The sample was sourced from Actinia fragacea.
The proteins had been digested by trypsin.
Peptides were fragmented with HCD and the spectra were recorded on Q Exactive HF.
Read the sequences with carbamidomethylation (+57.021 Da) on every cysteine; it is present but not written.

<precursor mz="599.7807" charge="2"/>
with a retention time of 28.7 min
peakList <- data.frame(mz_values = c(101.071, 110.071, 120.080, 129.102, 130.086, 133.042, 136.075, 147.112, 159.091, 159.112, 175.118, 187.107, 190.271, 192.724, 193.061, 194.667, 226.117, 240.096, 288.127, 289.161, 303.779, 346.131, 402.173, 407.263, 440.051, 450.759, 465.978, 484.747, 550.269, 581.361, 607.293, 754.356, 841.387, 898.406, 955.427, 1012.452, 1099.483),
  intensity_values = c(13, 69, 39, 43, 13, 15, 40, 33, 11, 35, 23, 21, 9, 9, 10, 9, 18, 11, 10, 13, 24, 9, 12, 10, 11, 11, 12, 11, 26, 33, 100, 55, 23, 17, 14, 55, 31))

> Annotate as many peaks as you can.
y1 +R at 175.118, y3 +GG at 289.161, y6 +GGF at 550.269, y7 +G at 607.293, y8 +F at 754.356, y9 +S at 841.387, y10 +G at 898.406, y11 +G at 955.427, y12 +G at 1012.452, y13 +S at 1099.483, b2 +VS at 187.107, b3-H2O at 226.117, a2 at 159.112, immonium F at 120.080

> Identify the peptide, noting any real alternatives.
VSGGGSFGGGFGGR 99%

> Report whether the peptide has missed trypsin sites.
No missed sites.

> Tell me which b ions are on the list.
b2.